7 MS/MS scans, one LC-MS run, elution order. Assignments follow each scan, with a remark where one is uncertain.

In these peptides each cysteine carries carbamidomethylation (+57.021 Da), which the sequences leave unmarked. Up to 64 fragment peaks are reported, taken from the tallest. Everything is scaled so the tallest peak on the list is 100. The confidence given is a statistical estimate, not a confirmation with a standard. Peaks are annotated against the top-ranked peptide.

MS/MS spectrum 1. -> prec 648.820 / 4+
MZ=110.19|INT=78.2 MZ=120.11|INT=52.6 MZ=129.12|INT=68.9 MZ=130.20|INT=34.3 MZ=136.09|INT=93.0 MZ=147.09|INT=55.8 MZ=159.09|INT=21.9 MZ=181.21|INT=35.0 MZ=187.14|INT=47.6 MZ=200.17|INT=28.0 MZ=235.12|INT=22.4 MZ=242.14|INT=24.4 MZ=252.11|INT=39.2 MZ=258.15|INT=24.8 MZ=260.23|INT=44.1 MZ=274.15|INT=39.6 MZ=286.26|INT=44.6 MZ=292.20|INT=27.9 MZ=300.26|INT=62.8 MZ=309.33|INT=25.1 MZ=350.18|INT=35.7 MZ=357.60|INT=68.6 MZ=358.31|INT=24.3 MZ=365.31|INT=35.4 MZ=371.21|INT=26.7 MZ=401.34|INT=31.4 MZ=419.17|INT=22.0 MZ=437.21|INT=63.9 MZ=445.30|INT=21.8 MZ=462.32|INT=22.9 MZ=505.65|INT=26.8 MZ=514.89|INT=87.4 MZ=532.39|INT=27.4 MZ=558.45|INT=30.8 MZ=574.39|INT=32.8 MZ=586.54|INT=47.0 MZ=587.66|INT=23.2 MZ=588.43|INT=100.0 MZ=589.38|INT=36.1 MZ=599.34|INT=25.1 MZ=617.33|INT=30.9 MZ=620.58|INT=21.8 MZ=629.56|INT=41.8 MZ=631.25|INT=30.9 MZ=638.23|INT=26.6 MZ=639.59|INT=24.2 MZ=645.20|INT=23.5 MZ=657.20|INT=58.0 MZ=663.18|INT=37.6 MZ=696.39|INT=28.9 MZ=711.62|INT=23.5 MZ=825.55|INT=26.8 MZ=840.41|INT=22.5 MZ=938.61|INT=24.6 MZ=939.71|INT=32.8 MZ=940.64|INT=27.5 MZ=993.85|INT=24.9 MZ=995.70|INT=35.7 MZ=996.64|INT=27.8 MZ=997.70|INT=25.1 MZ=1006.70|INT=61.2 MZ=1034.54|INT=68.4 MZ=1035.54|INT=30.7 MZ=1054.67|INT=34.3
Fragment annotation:
- 110.19: imm. H
- 120.11: imm. F
- 129.12: y1-H2O
- 147.09: y1
- 235.12: b2-NH3
- 242.14: y2-H2O
- 252.11: b2
- 260.23: y2
- 300.26: b5(2+)
- 365.31: b3
- 371.21: y3-H2O
- 445.30: b4-NH3
- 462.32: b4
- 514.89: b9(2+)
- 558.45: b15(3+)
- 586.54: y12(2+)
- 588.43: y5
- 589.38: y5 13C
- 599.34: b5
- 696.39: b6-NH3
- 711.62: b12(2+)
- 840.41: y16(2+)
- 1034.54: y11
- 1035.54: y11 13C
ID: HNLPHNSLN(deam)FVFHGGSGSTAQEIK 0.50; HNLPHN(deam)SLNFVFHGGSGSTAQEIK 0.45
These differ only in where the modification sits.

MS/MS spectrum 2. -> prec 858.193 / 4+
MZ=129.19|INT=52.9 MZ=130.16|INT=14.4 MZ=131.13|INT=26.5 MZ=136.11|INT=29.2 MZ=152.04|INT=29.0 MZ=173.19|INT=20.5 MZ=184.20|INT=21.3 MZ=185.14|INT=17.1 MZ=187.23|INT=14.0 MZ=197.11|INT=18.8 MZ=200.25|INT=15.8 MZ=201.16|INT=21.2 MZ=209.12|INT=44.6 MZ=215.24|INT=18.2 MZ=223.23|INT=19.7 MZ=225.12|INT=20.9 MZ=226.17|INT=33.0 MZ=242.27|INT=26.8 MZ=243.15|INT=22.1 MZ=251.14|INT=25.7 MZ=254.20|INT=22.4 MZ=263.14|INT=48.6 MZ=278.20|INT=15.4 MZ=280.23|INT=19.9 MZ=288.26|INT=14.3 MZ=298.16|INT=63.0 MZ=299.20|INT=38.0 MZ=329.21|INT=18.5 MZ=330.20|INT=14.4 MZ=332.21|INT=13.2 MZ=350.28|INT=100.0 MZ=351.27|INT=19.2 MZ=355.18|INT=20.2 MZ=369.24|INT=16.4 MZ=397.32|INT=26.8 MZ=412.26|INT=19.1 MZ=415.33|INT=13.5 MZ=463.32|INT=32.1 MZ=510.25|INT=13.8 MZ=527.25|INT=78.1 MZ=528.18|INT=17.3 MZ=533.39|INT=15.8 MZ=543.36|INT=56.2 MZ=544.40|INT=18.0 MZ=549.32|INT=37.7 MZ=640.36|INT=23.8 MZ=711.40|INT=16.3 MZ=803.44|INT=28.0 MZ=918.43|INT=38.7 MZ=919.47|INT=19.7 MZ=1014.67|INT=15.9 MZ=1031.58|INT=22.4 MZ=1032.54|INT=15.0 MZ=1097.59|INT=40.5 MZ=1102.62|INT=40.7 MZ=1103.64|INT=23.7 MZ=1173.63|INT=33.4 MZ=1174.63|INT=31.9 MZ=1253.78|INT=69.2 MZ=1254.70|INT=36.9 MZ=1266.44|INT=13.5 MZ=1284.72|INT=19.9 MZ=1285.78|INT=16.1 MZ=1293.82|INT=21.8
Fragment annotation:
- 129.19: y1-H2O
- 226.17: y2-H2O
- 329.21: b3
- 640.36: y6
- 711.40: b6
- 1102.62: y10
- 1103.64: y10 13C
- 1173.63: y11
- 1284.72: y12-NH3
- 1285.78: y12-NH3 13C
ID: QSLRILEQCLNNMPEGPFKADHPLTTPPPK picked at isotope +1 0.30

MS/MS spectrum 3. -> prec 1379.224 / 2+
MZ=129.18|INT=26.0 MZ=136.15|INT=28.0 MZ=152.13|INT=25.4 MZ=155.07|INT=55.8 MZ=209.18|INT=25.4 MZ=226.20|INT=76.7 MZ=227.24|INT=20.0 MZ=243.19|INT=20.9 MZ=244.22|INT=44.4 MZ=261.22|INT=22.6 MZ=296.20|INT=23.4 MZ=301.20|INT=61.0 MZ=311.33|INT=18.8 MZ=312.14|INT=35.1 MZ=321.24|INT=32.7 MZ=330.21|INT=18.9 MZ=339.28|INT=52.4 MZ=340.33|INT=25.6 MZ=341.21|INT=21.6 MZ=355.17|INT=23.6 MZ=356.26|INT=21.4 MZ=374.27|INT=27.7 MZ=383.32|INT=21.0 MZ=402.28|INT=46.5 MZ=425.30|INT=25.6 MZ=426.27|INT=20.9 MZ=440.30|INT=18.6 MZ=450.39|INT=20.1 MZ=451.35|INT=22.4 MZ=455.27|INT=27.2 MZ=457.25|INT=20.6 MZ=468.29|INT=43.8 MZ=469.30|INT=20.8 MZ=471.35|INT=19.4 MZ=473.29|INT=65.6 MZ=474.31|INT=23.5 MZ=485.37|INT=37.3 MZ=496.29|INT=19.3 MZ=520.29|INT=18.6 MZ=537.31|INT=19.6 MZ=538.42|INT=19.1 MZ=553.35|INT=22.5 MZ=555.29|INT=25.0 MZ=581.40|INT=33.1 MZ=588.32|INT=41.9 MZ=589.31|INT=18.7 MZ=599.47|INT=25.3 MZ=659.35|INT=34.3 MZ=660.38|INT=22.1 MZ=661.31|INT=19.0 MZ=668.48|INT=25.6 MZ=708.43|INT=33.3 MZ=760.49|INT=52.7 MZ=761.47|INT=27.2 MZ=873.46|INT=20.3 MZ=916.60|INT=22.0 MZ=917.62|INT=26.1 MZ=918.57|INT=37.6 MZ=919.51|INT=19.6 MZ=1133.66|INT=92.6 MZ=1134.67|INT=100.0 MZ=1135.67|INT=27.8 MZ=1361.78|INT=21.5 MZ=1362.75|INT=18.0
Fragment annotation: no assignments
ID: none found

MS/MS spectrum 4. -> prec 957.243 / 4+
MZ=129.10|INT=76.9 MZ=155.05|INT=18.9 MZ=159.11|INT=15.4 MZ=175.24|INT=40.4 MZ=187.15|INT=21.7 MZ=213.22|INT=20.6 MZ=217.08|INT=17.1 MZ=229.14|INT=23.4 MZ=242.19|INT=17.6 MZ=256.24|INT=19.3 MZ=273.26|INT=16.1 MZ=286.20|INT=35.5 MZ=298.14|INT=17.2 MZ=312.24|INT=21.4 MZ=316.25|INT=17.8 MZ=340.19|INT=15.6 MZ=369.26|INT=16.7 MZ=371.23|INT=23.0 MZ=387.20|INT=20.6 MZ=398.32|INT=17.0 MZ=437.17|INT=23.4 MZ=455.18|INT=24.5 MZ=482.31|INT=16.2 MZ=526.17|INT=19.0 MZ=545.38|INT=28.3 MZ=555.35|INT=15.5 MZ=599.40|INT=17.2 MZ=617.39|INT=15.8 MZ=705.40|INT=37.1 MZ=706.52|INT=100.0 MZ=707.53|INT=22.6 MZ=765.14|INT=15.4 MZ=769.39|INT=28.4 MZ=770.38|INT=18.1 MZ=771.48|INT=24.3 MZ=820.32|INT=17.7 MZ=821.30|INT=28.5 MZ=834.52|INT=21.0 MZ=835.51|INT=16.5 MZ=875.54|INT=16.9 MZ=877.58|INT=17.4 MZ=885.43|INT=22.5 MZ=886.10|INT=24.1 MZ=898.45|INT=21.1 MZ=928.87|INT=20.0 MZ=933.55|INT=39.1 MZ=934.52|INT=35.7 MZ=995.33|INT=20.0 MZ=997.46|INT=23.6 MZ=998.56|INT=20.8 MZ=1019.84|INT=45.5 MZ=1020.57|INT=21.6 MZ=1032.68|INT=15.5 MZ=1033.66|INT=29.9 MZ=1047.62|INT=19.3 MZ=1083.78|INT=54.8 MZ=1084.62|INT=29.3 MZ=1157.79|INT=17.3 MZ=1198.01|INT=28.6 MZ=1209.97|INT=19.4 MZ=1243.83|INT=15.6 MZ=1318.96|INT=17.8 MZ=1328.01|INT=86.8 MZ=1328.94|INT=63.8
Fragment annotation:
- 129.10: b2
- 175.24: y1
- 229.14: a4
- 340.19: b5-H2O
- 455.18: b6-H2O
- 526.17: b7-H2O
- 545.38: y4
- 706.52: y12(2+)
- 771.48: y6-NH3
- 933.55: y16(2+)
- 1019.84: y18(2+)
- 1083.78: y19(2+)
- 1198.01: y21(2+)
- 1328.01: y23(2+)
ID: AGAGTDAAIDSLKPYLDKGDIIIDGGNTFFQDTIRR picked at isotope +1 0.85

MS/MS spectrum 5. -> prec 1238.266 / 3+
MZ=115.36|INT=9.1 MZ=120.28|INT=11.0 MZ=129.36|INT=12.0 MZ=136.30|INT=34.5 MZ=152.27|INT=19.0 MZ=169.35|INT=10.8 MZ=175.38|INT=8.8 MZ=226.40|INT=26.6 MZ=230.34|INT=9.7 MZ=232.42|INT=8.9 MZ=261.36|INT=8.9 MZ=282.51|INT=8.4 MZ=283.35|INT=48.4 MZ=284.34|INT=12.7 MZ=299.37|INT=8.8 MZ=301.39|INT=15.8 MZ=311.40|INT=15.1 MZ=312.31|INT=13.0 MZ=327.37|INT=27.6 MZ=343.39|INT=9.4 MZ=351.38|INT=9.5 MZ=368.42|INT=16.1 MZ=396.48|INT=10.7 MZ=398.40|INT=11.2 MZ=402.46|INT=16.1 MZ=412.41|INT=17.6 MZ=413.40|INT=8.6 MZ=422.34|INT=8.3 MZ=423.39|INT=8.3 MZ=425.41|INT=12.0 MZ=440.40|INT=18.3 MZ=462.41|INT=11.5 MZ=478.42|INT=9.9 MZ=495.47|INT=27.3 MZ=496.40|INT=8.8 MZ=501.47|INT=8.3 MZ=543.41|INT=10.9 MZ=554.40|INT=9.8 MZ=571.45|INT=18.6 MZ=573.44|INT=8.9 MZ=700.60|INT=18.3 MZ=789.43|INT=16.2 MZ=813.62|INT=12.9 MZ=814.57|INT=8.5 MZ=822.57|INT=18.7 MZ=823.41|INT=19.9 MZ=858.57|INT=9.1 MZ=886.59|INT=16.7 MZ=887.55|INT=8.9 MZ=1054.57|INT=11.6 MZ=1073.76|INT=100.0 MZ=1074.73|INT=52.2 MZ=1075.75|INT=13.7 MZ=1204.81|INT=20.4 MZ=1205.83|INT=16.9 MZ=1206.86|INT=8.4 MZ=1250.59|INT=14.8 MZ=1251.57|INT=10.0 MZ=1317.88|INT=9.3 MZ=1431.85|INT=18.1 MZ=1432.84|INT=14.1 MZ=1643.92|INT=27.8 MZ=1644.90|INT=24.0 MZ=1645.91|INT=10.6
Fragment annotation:
- 120.28: imm. F
- 136.30: imm. Y
- 175.38: y1
- 232.42: y2
- 283.35: a2
- 311.40: b2 or b5(2+)
- 402.46: y4
- 425.41: b3
- 501.47: y5
- 700.60: y7
- 813.62: y8
- 814.57: y8 13C
- 822.57: y15(2+)
- 858.57: a8
- 886.59: b8
- 887.55: b8 13C
- 1073.76: y10
- 1074.73: y10 13C
- 1204.81: y11
- 1205.83: y11 13C
- 1317.88: y12
- 1431.85: y13
- 1432.84: y13 13C
- 1643.92: y15
ID: YFNPVGAHPSGDMGEDPQGIPN(deam)NLMPYIAQVAVGR 0.45; YFNPVGAHPSGDMGEDPQGIPNN(deam)LMPYIAQVAVGR 0.35; YFNPVGAHPSGDMGEDPQGIPNNLMPYIAQVAVGR picked at isotope +1 0.05

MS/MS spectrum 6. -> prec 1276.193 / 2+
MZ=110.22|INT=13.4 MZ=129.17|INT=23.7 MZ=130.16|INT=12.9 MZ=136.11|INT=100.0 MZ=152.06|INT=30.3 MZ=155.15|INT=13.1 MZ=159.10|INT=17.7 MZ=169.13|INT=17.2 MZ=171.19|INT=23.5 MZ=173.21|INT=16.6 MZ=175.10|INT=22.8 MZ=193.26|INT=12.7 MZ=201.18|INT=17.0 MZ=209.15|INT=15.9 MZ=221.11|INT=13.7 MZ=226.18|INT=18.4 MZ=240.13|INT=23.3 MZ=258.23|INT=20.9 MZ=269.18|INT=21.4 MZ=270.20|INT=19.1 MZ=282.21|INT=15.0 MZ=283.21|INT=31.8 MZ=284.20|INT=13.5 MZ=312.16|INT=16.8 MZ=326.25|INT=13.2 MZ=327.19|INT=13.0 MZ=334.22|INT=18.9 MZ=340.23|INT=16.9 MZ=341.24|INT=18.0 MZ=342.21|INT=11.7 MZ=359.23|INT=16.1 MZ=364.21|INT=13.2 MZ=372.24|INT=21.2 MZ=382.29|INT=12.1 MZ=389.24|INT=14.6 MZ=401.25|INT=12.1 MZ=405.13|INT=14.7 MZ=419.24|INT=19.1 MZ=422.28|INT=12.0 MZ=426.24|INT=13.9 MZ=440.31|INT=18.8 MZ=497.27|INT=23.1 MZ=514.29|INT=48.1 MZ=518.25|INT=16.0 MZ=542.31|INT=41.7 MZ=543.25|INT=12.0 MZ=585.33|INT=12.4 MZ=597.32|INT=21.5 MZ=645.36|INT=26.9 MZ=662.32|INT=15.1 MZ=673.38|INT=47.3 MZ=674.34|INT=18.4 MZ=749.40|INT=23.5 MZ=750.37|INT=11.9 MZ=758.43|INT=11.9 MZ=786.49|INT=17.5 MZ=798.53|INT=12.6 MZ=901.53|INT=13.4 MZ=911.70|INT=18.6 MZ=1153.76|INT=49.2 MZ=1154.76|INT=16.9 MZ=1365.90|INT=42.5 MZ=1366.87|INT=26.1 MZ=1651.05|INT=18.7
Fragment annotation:
- 110.22: imm. H
- 136.11: imm. Y
- 171.19: b2
- 175.10: y1
- 334.22: b3
- 341.24: y3-H2O
- 359.23: y3
- 405.13: b4
- 514.29: a5
- 542.31: b5
- 543.25: b5 13C
- 585.33: y5
- 645.36: a6
- 673.38: b6
- 674.34: b6 13C
- 758.43: a7
- 786.49: b7
- 798.53: y8
- 911.70: y9
- 1153.76: y11
- 1154.76: y11 13C
- 1365.90: y13
- 1366.87: y13 13C
- 1651.05: y16
ID: GLYAHMLNGEVPDLELGGVLIALR picked at isotope +1 0.50; GLYAHMLN(deam)GEVPDLELGGVLIALR 0.40
The extra dalton could be deamidation or an isotope peak.

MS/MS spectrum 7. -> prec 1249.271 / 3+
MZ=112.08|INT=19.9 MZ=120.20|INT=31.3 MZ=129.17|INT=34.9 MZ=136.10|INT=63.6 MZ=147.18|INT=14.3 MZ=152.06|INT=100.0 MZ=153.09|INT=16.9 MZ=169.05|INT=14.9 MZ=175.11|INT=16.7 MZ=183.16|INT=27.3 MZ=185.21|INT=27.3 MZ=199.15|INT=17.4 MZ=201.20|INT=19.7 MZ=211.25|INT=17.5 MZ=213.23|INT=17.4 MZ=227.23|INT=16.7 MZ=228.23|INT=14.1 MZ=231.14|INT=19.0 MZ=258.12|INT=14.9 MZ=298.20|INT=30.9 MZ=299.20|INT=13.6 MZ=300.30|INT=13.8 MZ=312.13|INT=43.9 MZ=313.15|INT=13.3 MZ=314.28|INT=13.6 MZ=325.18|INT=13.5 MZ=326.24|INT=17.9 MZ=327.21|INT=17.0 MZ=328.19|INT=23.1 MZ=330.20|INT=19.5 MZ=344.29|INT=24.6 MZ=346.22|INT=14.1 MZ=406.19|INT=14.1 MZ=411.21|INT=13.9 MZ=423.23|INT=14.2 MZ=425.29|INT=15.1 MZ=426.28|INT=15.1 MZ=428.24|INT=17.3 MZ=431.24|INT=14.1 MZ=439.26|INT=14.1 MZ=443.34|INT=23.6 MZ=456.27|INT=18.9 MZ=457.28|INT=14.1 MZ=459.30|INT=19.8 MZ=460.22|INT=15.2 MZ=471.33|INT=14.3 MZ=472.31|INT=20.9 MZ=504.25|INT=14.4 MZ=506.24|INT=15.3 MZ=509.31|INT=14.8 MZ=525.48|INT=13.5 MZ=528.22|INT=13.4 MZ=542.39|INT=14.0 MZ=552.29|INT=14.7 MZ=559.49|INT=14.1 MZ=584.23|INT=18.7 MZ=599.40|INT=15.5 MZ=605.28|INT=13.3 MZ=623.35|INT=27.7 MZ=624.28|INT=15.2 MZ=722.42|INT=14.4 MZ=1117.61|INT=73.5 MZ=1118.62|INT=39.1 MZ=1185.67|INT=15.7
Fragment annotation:
- 120.20: imm. F
- 129.17: y1-H2O
- 136.10: imm. Y
- 147.18: y1
- 183.16: b2-H2O
- 201.20: b2 or y2-NH3
- 312.13: y6(2+)
- 346.22: b3-H2O
- 459.30: b4-H2O
- 552.29: y5
- 559.49: y12(2+)
- 605.28: y6-H2O
- 623.35: y6
- 722.42: y7
- 1117.61: y12
- 1118.62: y12 13C
- 1185.67: b9
ID: EAYLYREIFEELFPLPSAAECVPGGPSVACSSAK picked at isotope +1 0.60

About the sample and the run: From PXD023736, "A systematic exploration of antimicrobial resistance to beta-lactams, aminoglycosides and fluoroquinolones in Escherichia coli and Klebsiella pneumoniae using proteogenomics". The biological material was derived from Escherichia coli. Clinical Escherichia coli and Klebsiella pneumoniae isolates were profiled by whole genome sequencing, broth microdilution susceptibility testing and shotgun proteomics to see which antimicrobial resistance proteins can be detected by LC-MS/MS and explain resistance to beta-lactams, aminoglycosides and fluoroquinolones. Protein abundances, including porins, were compared between resistant and susceptible isolates. Experimental condition: material: cell pellet; medium: Mueller-Hinton II broth; time: overnight culture. The digesting enzyme was trypsin. Data were collected with HCD fragmentation on Orbitrap Fusion Lumos. MS2 resolution: low (0.5 m/z tolerance).